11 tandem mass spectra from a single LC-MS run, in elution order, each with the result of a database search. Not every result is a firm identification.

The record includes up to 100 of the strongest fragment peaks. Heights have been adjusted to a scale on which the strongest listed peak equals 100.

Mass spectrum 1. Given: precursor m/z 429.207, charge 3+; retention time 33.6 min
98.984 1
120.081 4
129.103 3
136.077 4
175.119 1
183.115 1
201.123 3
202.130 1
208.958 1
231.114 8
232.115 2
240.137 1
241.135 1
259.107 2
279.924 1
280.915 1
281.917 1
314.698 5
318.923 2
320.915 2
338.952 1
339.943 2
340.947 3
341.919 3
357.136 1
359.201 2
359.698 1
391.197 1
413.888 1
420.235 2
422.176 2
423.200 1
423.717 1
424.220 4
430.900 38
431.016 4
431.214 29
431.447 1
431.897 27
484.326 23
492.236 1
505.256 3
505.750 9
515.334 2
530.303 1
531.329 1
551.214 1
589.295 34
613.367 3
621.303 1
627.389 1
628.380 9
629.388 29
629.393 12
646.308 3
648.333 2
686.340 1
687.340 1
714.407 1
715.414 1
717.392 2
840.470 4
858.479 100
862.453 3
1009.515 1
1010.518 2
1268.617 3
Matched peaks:
| m/z | ion |
|---|---|
| 175.119 | y1 |
| 391.197 | y3 |
| 492.236 | y4 |
| 589.295 | y5 |
| 717.392 | y6 |
| 359.201 | y6^2 |
| 423.717 | y7^2 |
| 1009.515 | y8 |
| 505.256 | y8^2 |
| 259.107 | b2-18 |
| 422.176 | b3-18 |
| 551.214 | b4-18 |
| 423.200 | precursor-18^3 |
| 120.081 | imm. F |
| 136.077 | imm. Y |
Candidates, best first:
1. EFYEKPTSER (confidence 0.90)
Modified residues: none
Molecular formula: C57H84N14O20
Organism: Pseudomonas fluorescens
Order not fixed by the main ion series: E1-F2, S8-E9

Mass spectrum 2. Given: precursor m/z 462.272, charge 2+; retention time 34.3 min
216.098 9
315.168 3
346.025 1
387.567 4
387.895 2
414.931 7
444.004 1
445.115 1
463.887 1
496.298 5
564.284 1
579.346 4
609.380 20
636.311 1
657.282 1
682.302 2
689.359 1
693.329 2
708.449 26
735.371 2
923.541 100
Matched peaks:
| m/z | ion |
|---|---|
| 496.298 | y4 |
| 609.380 | y5 |
| 708.449 | y6 |
| 216.098 | b2 |
| 315.168 | b3 |
| 923.541 | precursor |
Candidates, best first:
1. SQVIAHIR (confidence 0.90)
Modified residues: none
Molecular formula: C40H70N14O11
Organism: Pseudomonas fluorescens
Order not fixed by the main ion series: S1-Q2, A5-R8

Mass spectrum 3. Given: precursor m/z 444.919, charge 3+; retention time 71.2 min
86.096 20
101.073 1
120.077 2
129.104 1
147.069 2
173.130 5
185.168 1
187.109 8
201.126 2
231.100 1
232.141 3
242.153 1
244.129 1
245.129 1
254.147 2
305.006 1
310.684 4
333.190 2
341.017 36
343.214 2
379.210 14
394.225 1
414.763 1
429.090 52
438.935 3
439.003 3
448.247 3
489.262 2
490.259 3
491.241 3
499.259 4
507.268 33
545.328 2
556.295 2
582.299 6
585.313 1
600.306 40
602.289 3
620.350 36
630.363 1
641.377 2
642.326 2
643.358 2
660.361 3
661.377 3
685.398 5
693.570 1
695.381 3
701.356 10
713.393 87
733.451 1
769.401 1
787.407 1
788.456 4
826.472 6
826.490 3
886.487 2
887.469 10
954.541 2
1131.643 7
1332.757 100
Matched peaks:
| m/z | ion |
|---|---|
| 232.141 | y2 |
| 379.210 | y3 |
| 507.268 | y4 |
| 620.350 | y5 |
| 310.684 | y5^2 |
| 499.259 | b4 |
| 600.306 | b5 |
| 713.393 | b6 |
| 826.472 | b7 |
| 954.541 | b8 |
| 582.299 | b5-18 |
| 695.381 | b6-18 |
| 685.398 | a6 |
| 86.096 | imm. L/I |
Candidates, best first:
1. NRLDTIIQFGR (confidence 0.99)
Modified residues: none
Molecular formula: C58H97N19O17
Order not fixed by the main ion series: N1-D4, G10-R11

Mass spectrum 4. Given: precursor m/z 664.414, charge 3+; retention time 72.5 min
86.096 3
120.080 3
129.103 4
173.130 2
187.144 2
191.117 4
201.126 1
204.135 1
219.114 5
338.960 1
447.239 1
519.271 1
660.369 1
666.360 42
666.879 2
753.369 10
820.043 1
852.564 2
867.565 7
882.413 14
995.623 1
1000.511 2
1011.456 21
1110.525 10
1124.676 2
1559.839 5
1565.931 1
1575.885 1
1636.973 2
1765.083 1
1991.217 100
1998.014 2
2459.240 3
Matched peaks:
| m/z | ion |
|---|---|
| 204.135 | y2 |
| 995.623 | y9 |
| 1565.931 | y14 |
| 1636.973 | y15 |
| 1765.083 | y16 |
| 867.565 | b8 |
| 1124.676 | b10 |
| 129.103 | y1-18 |
| 666.879 | b12-17^2 |
| 86.096 | imm. L/I |
Candidates, best first:
1. LLKAVVDKEQPQLVILGK (confidence 0.75)
2. LLKAVVDKEQPQLVIIGK (confidence 0.10)
Leucine and isoleucine cannot be told apart here.

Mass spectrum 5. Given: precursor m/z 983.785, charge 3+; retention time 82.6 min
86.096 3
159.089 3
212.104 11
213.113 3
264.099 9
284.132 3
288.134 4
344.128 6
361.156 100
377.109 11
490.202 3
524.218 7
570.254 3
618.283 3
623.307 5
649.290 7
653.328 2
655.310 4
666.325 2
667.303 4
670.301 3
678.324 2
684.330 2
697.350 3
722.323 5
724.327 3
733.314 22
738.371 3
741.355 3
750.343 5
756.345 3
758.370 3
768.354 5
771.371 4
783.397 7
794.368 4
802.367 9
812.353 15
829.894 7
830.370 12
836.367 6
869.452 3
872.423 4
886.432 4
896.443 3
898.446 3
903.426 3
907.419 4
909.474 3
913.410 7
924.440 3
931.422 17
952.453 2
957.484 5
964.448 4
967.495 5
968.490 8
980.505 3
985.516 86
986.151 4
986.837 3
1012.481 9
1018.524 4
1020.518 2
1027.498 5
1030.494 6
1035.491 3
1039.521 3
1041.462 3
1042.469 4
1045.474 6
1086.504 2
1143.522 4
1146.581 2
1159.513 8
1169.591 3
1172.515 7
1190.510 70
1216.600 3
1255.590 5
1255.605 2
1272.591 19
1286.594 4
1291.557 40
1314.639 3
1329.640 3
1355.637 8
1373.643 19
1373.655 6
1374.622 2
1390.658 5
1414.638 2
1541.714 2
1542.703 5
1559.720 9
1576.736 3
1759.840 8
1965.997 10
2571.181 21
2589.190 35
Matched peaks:
| m/z | ion |
|---|---|
| 264.099 | y2 |
| 361.156 | y3 |
| 524.218 | y4 |
| 722.323 | y6 |
| 836.367 | y8 |
| 1190.510 | y12 |
| 1291.557 | y13 |
| 1390.658 | y14 |
| 1576.736 | y15 |
| 377.109 | b3 |
| 490.202 | b4 |
| 618.283 | b5 |
| 733.314 | b6 |
| 830.370 | b7 |
| 1045.474 | b9 |
| 1159.513 | b10 |
| 1272.591 | b11 |
| 1373.643 | b12 |
| 1559.720 | b13 |
| 829.894 | b14^2 |
| 1759.840 | b15 |
| 2589.190 | b24 |
| 344.128 | y3-17 |
| 1172.515 | y12-18 |
| 812.353 | b7-18 |
| 1355.637 | b12-18 |
| 678.324 | b12-18^2 |
| 1541.714 | b13-18 |
| 1542.703 | b13-17 |
| 771.371 | b13-18^2 |
| 2571.181 | b24-18 |
| 1286.594 | b24-17^2 |
| 212.104 | int. PN |
| 288.134 | int. TW |
| 86.096 | imm. L/I |
| 159.089 | imm. W |
Candidates, best first:
1. TC[Carbamidomethyl]DIKDPSQNITWVTPEGAGGPTYPNM (confidence 0.99)
Modified residues: carbamidomethylation on C2
Molecular formula: C127H193N33O44S2
Order not fixed by the main ion series: T1-D3, S8-Q9, P16-A19, P22-T23, N26-M27

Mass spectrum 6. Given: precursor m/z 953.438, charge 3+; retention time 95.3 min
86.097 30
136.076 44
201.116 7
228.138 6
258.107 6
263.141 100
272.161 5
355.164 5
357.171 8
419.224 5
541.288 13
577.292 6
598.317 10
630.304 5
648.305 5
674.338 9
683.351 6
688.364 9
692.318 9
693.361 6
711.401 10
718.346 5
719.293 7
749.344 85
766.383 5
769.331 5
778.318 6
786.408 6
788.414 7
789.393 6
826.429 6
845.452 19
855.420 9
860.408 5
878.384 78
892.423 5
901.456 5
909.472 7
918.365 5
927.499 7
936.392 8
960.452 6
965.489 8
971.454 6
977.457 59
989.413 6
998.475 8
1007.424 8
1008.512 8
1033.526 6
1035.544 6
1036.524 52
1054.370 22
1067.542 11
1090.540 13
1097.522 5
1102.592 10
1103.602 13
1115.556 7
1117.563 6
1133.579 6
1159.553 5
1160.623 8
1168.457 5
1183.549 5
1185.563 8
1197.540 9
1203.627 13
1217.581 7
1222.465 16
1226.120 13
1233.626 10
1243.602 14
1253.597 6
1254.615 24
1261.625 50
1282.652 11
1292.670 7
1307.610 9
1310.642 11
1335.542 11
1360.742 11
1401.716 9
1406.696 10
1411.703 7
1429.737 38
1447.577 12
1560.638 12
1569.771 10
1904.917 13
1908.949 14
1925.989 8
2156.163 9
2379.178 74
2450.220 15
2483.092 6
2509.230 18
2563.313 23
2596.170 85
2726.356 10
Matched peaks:
| m/z | ion |
|---|---|
| 263.141 | y2 |
| 766.383 | b7 |
| 965.489 | b9 |
| 1036.524 | b10 |
| 1133.579 | b11 |
| 1261.625 | b12 |
| 1429.737 | b14 |
| 2483.092 | b23 |
| 2596.170 | b24 |
| 1115.556 | b11-18 |
| 1411.703 | b14-18 |
| 86.097 | imm. L/I |
Candidates, best first:
1. ESRPAPQQAAPQPAPDFDSFDDDIPF (confidence 0.90)
Modified residues: none
Molecular formula: C127H180N32O44
Organism: Pseudomonas fluorescens
Order not fixed by the main ion series: E1-Q7, Q8-A9, P13-A14, P15-D23, P25-F26

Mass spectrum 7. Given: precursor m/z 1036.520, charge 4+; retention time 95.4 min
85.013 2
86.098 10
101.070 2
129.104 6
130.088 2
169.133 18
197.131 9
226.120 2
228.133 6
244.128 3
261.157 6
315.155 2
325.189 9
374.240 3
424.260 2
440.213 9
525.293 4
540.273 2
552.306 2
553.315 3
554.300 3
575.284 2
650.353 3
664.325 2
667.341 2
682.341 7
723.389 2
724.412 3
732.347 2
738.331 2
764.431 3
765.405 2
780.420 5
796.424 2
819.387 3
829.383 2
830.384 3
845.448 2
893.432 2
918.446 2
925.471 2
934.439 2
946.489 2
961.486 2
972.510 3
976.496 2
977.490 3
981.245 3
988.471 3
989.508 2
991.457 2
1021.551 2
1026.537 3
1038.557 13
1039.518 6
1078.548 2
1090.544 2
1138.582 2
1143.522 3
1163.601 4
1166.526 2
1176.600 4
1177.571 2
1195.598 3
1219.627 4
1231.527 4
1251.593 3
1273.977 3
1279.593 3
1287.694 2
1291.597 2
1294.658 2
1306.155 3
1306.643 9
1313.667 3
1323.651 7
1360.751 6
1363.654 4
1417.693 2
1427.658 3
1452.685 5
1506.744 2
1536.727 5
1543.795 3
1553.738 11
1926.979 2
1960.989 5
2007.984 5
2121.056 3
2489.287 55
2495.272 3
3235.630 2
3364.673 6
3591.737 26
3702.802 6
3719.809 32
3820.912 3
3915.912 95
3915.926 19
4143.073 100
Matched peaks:
| m/z | ion |
|---|---|
| 261.157 | y2 |
| 374.240 | y3 |
| 764.431 | y7 |
| 1323.651 | y12 |
| 1452.685 | y13 |
| 1553.738 | y14 |
| 961.486 | y18^2 |
| 2121.056 | y21 |
| 2489.287 | y25 |
| 1313.667 | y26^2 |
| 3591.737 | y33 |
| 3719.809 | y34 |
| 3915.912 | y36 |
| 2007.984 | y37^2 |
| 228.133 | b3 |
| 325.189 | b4 |
| 424.260 | b5 |
| 552.306 | b6 |
| 667.341 | b7 |
| 780.420 | b8 |
| 130.088 | y1-17 |
| 244.128 | y2-17 |
| 1306.643 | y12-17 |
| 1536.727 | y14-17 |
| 3702.802 | y34-17 |
| 819.387 | b14-17^2 |
| 101.070 | a2 |
| 169.133 | int. VP-28 |
| 197.131 | int. VP |
| 440.213 | int. PVQD |
| 682.341 | int. PVQDIE |
| 86.098 | imm. L/I |
Candidates, best first:
1. AGVPVQDIEM[Oxidation]WQFHPTGIAGAGVLVTEGC[Carbamidomethyl]RGEGGYLINK (confidence 0.90)
Modified residues: oxidation on M10 and carbamidomethylation on C29
Molecular formula: C183H284N50O56S2
Order not fixed by the main ion series: A1-G2, E9-F13, P15-I18, A19-A21, G22-V25, G28-E32, G33-L36, N38-K39

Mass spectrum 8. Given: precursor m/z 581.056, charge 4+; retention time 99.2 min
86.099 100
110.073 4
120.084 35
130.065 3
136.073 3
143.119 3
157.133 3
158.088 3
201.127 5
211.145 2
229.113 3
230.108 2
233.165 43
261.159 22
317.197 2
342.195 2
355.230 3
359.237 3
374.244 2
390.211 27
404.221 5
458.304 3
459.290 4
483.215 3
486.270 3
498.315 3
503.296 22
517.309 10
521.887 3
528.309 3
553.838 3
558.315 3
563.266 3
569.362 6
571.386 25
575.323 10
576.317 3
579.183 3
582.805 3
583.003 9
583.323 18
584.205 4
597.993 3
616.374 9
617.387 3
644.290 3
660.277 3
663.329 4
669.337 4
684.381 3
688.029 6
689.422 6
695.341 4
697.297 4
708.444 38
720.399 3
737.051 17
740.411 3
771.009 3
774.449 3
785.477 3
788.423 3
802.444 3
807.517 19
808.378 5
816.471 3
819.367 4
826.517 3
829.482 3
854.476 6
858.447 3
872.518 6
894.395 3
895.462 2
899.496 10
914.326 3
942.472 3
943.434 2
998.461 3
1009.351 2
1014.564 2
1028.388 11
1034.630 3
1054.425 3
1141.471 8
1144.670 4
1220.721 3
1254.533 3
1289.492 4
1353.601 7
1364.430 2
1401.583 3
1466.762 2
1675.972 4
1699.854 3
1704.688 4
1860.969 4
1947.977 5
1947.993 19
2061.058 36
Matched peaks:
| m/z | ion |
|---|---|
| 359.237 | y3 |
| 458.304 | y4 |
| 571.386 | y5 |
| 708.444 | y6 |
| 807.517 | y7 |
| 1034.630 | y9 |
| 1220.721 | y11 |
| 1466.762 | y13 |
| 895.462 | y16^2 |
| 1860.969 | y17 |
| 1947.977 | y18 |
| 2061.058 | y19 |
| 261.159 | b2 |
| 374.244 | b3 |
| 644.290 | b12^2 |
| 1401.583 | b13 |
| 858.447 | y15-17^2 |
| 233.165 | a2 |
| 86.099 | imm. L/I |
| 110.073 | imm. H |
| 120.084 | imm. F |
Candidates, best first:
1. IFISAGEHDMADNIVHIVLAR (confidence 0.99)
Modified residues: none
Molecular formula: C103H165N29O30S
Order not fixed by the main ion series: I1-F2, G6-H8, D9-M10, A11-D12, L19-R21

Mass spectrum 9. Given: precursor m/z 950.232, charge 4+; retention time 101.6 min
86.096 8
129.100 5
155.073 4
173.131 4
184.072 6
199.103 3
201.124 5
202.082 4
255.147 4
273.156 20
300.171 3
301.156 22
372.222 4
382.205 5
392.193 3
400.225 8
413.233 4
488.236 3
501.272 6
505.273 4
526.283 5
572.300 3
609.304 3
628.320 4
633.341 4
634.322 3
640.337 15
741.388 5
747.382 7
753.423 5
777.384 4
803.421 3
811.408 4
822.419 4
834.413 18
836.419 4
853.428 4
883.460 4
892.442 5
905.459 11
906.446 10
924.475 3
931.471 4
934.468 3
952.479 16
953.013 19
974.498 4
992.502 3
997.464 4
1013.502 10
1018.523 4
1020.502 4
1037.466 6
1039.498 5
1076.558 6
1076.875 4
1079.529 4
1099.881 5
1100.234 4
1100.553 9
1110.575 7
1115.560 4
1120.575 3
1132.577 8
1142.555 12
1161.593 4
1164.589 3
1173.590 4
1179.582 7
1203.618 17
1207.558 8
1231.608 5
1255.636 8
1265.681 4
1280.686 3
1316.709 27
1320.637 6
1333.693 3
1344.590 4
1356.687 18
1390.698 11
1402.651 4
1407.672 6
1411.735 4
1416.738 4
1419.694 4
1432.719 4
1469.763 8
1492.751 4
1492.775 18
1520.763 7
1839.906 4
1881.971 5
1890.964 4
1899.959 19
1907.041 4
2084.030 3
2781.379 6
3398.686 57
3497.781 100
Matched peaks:
| m/z | ion |
|---|---|
| 392.193 | y3 |
| 505.273 | y4 |
| 633.341 | y6 |
| 747.382 | y7 |
| 834.413 | y8 |
| 905.459 | y9 |
| 1018.523 | y10 |
| 1132.577 | y11 |
| 1203.618 | y12 |
| 1316.709 | y13 |
| 1110.575 | y21^2 |
| 1520.763 | y28^2 |
| 1099.881 | y31^3 |
| 3398.686 | y32 |
| 3497.781 | y33 |
| 202.082 | b3 |
| 301.156 | b4 |
| 400.225 | b5 |
| 501.272 | b6 |
| 572.300 | b7 |
| 1333.693 | b26^2 |
| 1390.698 | b27^2 |
| 1115.560 | y11-17 |
| 931.471 | y18-17^2 |
| 2781.379 | y26-18 |
| 184.072 | b3-18 |
| 382.205 | b5-18 |
| 853.428 | b10-18 |
| 273.156 | a4 |
| 372.222 | a5 |
| 201.124 | int. VT |
| 86.096 | imm. L/I |
Candidates, best first:
1. GSGVVTAADIQLDHDVEIVNPDHVIANLASNGALNMK (confidence 0.90)
Modified residues: none
Molecular formula: C162H265N47O56S
Organism: Pseudomonas fluorescens
Order not fixed by the main ion series: G1-G3, A8-D9, I10-V16, E17-V24, G32-A33, N35-K37

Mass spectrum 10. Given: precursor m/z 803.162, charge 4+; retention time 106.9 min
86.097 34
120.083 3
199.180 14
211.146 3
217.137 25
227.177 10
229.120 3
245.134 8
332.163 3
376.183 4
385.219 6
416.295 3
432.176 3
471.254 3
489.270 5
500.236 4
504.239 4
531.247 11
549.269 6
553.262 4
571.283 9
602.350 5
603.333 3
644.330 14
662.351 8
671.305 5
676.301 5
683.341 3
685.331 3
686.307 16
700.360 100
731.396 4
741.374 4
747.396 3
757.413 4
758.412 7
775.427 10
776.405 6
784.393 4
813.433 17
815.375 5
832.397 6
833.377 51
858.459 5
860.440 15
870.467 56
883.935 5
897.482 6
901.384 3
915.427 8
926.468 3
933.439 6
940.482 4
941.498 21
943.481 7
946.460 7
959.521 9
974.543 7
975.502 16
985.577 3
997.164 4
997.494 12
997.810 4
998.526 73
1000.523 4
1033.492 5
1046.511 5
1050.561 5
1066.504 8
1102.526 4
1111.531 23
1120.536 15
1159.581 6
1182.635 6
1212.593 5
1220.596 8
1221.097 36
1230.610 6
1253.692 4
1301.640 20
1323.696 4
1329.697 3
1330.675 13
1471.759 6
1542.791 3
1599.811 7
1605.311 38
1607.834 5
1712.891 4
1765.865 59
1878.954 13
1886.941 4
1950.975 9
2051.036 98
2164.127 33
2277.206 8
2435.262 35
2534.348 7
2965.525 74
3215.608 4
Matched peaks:
| m/z | ion |
|---|---|
| 416.295 | y3 |
| 1050.561 | y8 |
| 1765.865 | y15 |
| 1878.954 | y16 |
| 975.502 | y17^2 |
| 2051.036 | y18 |
| 2164.127 | y19 |
| 2277.206 | y20 |
| 2435.262 | y22 |
| 2534.348 | y23 |
| 2965.525 | y27 |
| 245.134 | b2 |
| 332.163 | b3 |
| 676.301 | b6 |
| 832.397 | b8 |
| 933.439 | b9 |
| 1046.511 | b10 |
| 1323.696 | y24-17^2 |
| 815.375 | b8-17 |
| 915.427 | b9-18 |
| 217.137 | a2 |
| 432.176 | int. SSQE |
| 471.254 | int. NIDK |
| 86.097 | imm. L/I |
Candidates, best first:
1. MISSQEVGTLITALGC[Carbamidomethyl]GIGRDEYNIDKLR (confidence 0.90)
Modified residues: carbamidomethylation on C16
Molecular formula: C136H229N39O46S2
Order not fixed by the main ion series: M1-I2, S4-E6, G15-D21, E22-D26, K27-R29

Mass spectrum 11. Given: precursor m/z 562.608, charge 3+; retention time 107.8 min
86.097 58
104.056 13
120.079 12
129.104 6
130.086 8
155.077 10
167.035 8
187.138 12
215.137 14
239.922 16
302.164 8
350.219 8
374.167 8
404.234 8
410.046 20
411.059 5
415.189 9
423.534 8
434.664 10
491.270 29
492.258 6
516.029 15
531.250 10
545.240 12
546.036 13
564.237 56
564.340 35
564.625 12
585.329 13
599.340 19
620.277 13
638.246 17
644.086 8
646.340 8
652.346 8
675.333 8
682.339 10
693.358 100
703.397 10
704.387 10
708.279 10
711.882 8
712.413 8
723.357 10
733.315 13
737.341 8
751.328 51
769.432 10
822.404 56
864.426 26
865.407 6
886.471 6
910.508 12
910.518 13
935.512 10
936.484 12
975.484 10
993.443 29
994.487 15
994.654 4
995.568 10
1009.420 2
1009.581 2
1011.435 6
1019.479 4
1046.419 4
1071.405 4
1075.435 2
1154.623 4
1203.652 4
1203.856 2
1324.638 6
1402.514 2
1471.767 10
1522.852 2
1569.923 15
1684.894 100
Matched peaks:
| m/z | ion |
|---|---|
| 693.358 | y7 |
| 822.404 | y8 |
| 1324.638 | y12 |
| 215.137 | b2 |
| 751.328 | b6 |
| 864.426 | b7 |
| 993.443 | b8 |
| 129.104 | y1-18 |
| 130.086 | y1-17 |
| 733.315 | b6-18 |
| 86.097 | imm. L/I |
| 104.056 | imm. M |
| 120.079 | imm. F |
Candidates, best first:
1. ITFEEMLEMASLGSK (confidence 0.90)
Modified residues: none
Molecular formula: C73H120N16O25S2
Organism: Pseudomonas fluorescens
Order not fixed by the main ion series: I1-T2, E4-M6, M9-K15

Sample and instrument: Derived from Pseudomonas fluorescens. Experimental condition: material: cells; medium: BHI broth; time: 24 h growth; extract: whole-cell lysate, tryptic digest. For digestion, trypsin was used. Acquired on TripleTOF 6600.